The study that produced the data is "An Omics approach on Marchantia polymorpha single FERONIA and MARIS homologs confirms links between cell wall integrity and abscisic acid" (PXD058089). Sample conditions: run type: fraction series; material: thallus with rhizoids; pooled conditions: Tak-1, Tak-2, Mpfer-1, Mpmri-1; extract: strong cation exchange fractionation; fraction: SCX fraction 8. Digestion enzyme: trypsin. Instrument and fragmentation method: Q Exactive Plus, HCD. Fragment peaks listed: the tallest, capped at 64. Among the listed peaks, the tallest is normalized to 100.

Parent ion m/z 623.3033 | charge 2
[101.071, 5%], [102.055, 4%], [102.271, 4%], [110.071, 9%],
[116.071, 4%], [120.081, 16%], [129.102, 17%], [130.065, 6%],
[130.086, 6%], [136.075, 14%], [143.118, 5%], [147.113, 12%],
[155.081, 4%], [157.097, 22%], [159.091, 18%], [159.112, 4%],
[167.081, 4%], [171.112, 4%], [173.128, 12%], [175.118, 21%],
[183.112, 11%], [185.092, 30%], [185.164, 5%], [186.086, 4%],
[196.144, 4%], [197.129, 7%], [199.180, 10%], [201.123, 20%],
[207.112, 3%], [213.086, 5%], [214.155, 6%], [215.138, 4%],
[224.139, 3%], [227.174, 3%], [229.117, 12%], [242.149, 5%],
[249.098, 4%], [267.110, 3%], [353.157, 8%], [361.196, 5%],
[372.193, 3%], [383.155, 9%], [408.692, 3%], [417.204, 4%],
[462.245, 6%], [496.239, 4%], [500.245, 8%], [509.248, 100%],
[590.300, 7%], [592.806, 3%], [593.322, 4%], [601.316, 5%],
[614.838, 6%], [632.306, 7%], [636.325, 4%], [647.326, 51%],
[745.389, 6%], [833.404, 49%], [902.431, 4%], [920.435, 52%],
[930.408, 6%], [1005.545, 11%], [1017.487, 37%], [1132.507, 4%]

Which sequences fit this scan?
LDPSWGQTWR, high, 99%

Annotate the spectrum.
101.071 = immonium Q | 157.097 = internal PS-CO | 159.091 = immonium W | 167.081 = internal PS-H2O | 175.118 = y1 | 185.092 = internal PS | 186.086 = internal GQ | 201.123 = a2 | 213.086 = internal DP | 229.117 = b2 | 361.196 = y2 | 408.692 = y6-NH3++ | 417.204 = y6++ | 462.245 = y3 | 500.245 = y8-H2O++ | 509.248 = y8++ | 590.300 = y4 | 647.326 = y5 | 833.404 = y6 | 902.431 = y7-H2O | 920.435 = y7 | 1017.487 = y8 | 1132.507 = y9